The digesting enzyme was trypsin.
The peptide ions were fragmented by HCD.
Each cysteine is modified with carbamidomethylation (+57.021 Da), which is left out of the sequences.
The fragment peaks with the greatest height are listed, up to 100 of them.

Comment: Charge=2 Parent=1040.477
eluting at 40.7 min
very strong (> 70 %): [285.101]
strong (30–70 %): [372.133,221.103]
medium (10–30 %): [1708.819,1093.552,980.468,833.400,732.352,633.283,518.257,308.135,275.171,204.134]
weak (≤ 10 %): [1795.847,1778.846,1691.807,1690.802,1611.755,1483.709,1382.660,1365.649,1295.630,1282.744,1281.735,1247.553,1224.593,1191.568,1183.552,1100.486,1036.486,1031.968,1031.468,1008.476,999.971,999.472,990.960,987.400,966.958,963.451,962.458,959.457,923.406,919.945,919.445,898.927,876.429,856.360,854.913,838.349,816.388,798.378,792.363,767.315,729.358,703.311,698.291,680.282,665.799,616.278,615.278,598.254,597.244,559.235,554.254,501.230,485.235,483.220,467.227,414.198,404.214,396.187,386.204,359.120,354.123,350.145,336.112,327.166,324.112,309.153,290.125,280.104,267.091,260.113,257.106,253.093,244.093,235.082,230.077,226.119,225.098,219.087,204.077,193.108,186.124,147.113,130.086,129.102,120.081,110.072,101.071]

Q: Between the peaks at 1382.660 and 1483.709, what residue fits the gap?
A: For a gap of 101.049, the match is threonine (T), with residue mass 101.048.

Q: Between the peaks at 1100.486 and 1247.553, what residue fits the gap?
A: It works out to 147.067, which fits phenylalanine (F) (residue mass 147.068).

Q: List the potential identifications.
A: M[Oxidation]HSPQTSAMLFTVDNEAGK, 0.99

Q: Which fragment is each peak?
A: 101.071 = imm. Q | 110.072 = imm. H | 120.081 = imm. F | 129.102 = y1-H2O | 130.086 = y1-NH3 | 147.113 = y1 | 186.124 = y2-H2O | 204.134 = y2 | 221.103 = b2-CH4SO | 225.098 = HS internal | 226.119 = PQ internal | 230.077 = DN internal | 244.093 = NE internal | 257.106 = a2 | 267.091 = b2-H2O | 275.171 = y3 | 285.101 = b2 | 308.135 = b3-CH4SO | 309.153 = PQT-H2O internal | 327.166 = PQT internal | 354.123 = b3-H2O | 359.120 = DNE internal | 372.133 = b3 | 386.204 = y4-H2O | 404.214 = y4 | 414.198 = SPQT internal | 485.235 = PQTSA internal | 501.230 = y5-NH3 | 518.257 = y5 | 597.244 = b5 | 615.278 = y6-H2O | 616.278 = PQTSAM internal | 633.283 = y6 | 665.799 = b12-H2O++ | 680.282 = b6-H2O | 698.291 = b6 | 732.352 = y7 | 767.315 = b7-H2O | 792.363 = b8-CH4SO | 833.400 = y8 | 838.349 = b8-H2O | 854.913 = y16++ | 856.360 = b8 | 923.406 = b9-CH4SO | 962.458 = y9-H2O | 966.958 = y18++ | 980.468 = y9 | 987.400 = b9 | 1008.476 = precursor-CH4SO++ | 1031.468 = precursor-H2O++ | 1031.968 = precursor-NH3++ | 1036.486 = b10-CH4SO | 1093.552 = y10 | 1100.486 = b10 | 1183.552 = b11-CH4SO | 1224.593 = y11 | 1247.553 = b11 | 1295.630 = y12 | 1382.660 = y13 | 1483.709 = y14 | 1611.755 = y15 | 1690.802 = y16-H2O | 1691.807 = y16-NH3 | 1708.819 = y16 | 1795.847 = y17

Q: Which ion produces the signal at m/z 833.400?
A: m/z: 833.400 | Ion: y8 | Description: the last 8 residues (TVDNEAGK), charge 1+